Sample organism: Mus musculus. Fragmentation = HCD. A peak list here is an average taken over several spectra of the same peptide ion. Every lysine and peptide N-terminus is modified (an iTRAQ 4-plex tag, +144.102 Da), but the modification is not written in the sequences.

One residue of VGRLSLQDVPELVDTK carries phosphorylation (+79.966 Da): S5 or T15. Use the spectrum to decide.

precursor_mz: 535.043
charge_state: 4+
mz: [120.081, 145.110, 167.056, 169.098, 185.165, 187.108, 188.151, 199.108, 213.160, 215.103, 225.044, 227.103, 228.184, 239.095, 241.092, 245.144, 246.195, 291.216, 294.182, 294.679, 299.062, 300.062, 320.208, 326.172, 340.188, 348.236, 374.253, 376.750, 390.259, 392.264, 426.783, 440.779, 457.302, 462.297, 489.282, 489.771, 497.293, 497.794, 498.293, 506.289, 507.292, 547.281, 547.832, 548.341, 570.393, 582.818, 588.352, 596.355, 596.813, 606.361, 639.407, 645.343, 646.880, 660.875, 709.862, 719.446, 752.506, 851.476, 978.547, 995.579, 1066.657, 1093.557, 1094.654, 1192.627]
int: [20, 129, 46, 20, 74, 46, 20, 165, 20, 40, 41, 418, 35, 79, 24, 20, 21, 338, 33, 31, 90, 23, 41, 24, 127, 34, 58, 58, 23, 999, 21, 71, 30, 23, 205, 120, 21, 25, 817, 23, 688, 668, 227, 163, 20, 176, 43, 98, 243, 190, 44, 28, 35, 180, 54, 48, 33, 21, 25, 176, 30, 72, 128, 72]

The modification lies on S5, hence VGRLS(+79.97)LQDVPELVDTK. The observation of y2 at 392.264, b8^2+ at 547.281 and b9^2+ at 596.813 is consistent with S5 and inconsistent with T15.

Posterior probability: 99%
Assignments:
392.264 → y2
498.293 → b8-H3PO4^2+
507.292 → y3
547.281 → b8^2+
227.103 → int PE
291.216 → y1
596.813 → b9^2+
547.832 → b9-H3PO4^2+
489.282 → y3-H2O
606.361 → y4
660.875 → b11-H3PO4^2+
995.579 → b8-H3PO4
199.108 → int PE-CO
548.341 → b9-H3PO4^2+ 13C
145.110 → cleaved tag
1094.654 → b9-H3PO4
340.188 → int PEL
489.771 → b7^2+
596.355 → b10-H3PO4^2+
185.165 → int LV-CO
1093.557 → b8
1192.627 → b9
440.779 → b7-H3PO4^2+
374.253 → y2-H2O
376.750 → b6-H3PO4^2+
709.862 → b11^2+
719.446 → y5
187.108 → int DV-CO
639.407 → b5-H3PO4
588.352 → y4-H2O
320.208 → b5-H3PO4^2+
215.103 → int DV
294.679 → y4-H2O^2+
457.302 → b3
645.343 → b10^2+
326.172 → int VPE
213.160 → int LV
245.144 → y3-H2O^2+
570.393 → b4